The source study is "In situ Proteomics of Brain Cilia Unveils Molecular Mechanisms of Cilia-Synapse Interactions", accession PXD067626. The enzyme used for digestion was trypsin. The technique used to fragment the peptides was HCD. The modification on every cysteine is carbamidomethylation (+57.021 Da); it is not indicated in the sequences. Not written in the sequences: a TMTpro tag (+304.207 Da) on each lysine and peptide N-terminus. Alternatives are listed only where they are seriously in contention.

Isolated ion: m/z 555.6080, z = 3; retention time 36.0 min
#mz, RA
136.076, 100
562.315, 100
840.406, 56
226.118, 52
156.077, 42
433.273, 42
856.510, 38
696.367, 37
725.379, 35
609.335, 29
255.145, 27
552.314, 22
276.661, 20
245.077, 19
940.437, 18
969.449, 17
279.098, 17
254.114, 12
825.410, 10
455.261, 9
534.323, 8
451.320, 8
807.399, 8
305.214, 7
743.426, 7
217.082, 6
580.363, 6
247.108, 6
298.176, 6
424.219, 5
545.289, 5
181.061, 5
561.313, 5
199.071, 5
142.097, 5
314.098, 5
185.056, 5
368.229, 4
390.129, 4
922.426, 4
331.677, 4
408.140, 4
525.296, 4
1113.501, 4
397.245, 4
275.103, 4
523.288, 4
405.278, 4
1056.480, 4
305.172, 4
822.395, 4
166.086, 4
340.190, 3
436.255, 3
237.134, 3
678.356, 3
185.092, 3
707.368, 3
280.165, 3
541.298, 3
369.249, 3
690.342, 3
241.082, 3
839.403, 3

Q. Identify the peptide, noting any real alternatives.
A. QEYDESGPSIVH (99%)

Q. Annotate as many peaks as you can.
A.
136.076,imm. Y
156.077,y1
185.092,int(PS)
199.071,int(ES-H2O)
217.082,int(ES)
237.134,y2-H2O
245.077,int(DE)
255.145,y2
276.661,y5^2+
279.098,int(YD)
280.165,int(PSI-H2O)
298.176,int(PSI)
305.172,y6^2+
305.214,tag ion
368.229,y3
390.129,int(EYD-H2O)
397.245,int(PSIV)
405.278,a1
408.140,int(EYD)
433.273,b1
455.261,y4
534.323,a2
545.289,b2-NH3
552.314,y5
562.315,b2
609.335,y6
678.356,y7-H2O
696.367,y7
707.368,b3-H2O
725.379,b3
807.399,y8-H2O
822.395,b4-H2O
825.410,y8
840.406,b4
922.426,y9-H2O
940.437,y9
969.449,b5
1056.480,b6
1113.501,b7